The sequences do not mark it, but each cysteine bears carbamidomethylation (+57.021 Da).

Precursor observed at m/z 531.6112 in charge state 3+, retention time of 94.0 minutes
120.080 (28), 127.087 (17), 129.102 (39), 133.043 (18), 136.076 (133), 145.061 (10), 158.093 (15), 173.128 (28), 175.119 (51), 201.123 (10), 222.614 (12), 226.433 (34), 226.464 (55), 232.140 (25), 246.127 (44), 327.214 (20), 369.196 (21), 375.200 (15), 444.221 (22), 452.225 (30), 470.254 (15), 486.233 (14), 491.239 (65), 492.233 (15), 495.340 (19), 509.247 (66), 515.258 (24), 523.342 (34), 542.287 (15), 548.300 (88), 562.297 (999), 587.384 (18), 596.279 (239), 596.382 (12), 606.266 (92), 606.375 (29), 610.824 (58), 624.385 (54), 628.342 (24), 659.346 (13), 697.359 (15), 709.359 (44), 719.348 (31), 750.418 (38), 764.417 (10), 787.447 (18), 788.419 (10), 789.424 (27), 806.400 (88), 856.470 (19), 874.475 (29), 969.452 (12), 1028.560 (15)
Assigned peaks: 175.119 y1, 491.239 y4, 246.127 y4²⁺, 606.266 y5, 719.348 y6, 969.452 y8, 327.214 b3, 523.342 b5, 624.385 b6, 787.447 b7, 874.475 b8, 158.093 y1-NH3, 127.087 b2-NH3²⁺, 606.375 b6-H2O, 856.470 b8-H2O, 495.340 a5, 133.043 immonium C(cam), 136.076 immonium Y
Suggested sequence: RIGPVTYSIDGCVR
Confidence: 99%
Formula: C68H113N21O21S | Calculated mass: 1591.8141 Da | Mass error: -1.4 ppm | Explained intensity: 24% | Cleavages seen: 8 of 13 | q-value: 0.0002 | Precursor neutral mass: 1591.812 Da | Order not fixed by the main ion series: R1-G3, P4-V5, G11-V13

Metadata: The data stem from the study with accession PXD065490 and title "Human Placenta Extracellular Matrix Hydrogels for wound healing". Sample origin: Homo sapiens. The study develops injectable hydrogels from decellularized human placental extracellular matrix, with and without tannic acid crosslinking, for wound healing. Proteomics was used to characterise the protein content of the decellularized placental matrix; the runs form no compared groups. Recorded for this sample: material: decellularized placental extracellular matrix. The enzyme used for digestion was trypsin. Instrument | Orbitrap Exploris 480.